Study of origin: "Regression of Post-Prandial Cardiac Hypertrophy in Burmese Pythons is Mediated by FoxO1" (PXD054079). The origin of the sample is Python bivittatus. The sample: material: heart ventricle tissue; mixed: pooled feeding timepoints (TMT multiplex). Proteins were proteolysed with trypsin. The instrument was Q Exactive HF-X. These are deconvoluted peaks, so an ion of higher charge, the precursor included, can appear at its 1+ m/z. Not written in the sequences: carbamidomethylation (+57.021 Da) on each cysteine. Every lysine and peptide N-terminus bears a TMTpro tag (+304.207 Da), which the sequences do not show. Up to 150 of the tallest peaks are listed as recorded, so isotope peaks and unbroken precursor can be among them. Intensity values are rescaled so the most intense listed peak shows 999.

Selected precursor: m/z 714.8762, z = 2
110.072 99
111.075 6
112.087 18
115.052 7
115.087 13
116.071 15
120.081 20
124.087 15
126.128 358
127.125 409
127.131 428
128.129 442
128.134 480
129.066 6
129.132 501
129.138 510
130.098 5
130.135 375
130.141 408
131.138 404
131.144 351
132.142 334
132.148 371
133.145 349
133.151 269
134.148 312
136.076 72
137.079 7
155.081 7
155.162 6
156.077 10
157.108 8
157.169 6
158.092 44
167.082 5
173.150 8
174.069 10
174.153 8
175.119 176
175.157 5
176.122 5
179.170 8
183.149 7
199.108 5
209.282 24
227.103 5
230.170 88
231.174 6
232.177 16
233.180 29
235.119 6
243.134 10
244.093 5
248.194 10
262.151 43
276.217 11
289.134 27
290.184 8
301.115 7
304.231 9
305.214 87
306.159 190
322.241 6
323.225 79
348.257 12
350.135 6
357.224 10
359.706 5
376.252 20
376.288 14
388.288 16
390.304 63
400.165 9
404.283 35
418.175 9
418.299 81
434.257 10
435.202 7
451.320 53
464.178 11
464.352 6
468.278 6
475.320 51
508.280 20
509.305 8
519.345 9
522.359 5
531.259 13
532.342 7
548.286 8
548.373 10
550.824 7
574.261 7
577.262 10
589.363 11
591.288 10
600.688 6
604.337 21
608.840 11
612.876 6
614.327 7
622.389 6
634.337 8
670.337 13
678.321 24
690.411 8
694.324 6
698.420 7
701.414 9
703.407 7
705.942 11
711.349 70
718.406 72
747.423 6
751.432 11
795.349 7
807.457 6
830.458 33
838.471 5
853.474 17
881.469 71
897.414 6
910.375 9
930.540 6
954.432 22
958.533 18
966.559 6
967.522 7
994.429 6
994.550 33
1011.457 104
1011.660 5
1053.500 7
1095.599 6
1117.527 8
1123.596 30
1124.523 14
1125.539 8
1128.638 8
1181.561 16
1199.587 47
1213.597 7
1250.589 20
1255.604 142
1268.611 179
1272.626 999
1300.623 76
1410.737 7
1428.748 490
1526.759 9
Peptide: IGGGEYLEMR
Estimated probability: 99%
Modified residues: only the fixed ones | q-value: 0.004 | Measured neutral mass: 1427.738 Da
Peaks accounted for: [(112.087, "immonium R-NH3"), (126.128, "tag reporter"), (127.125, "tag reporter"), (127.131, "tag reporter"), (128.129, "tag reporter"), (128.134, "tag reporter"), (129.132, "tag reporter"), (129.138, "tag reporter"), (130.135, "tag reporter"), (130.141, "tag reporter"), (131.138, "tag reporter"), (131.144, "tag reporter"), (132.142, "tag reporter"), (132.148, "tag reporter"), (133.145, "tag reporter"), (133.151, "tag reporter"), (134.148, "tag reporter"), (136.076, "immonium Y"), (137.079, "immonium Y 13C"), (157.108, "y1-H2O+"), (158.092, "y1-NH3+"), (175.119, "y1+"), (176.122, "y1+ 13C"), (244.093, "GGE internal"), (289.134, "y2-NH3+"), (301.115, "GGGE internal"), (305.214, "whole tag"), (306.159, "y2+"), (350.135, "GEY internal"), (390.304, "a1+"), (418.175, "y3-NH3+"), (418.299, "b1+"), (435.202, "y3+"), (475.320, "b2+"), (531.259, "y4-NH3+"), (532.342, "b3+"), (548.286, "y4+"), (589.363, "b4+"), (690.411, "a5+"), (694.324, "y5-NH3+"), (711.349, "y5+"), (718.406, "b5+"), (853.474, "a6+"), (881.469, "b6+"), (897.414, "y7+"), (954.432, "y8+"), (966.559, "a7+"), (994.429, "y9-NH3+"), (994.550, "b7+"), (1011.457, "y9+"), (1095.599, "a8+"), (1123.596, "b8+"), (1428.748, "prec+")]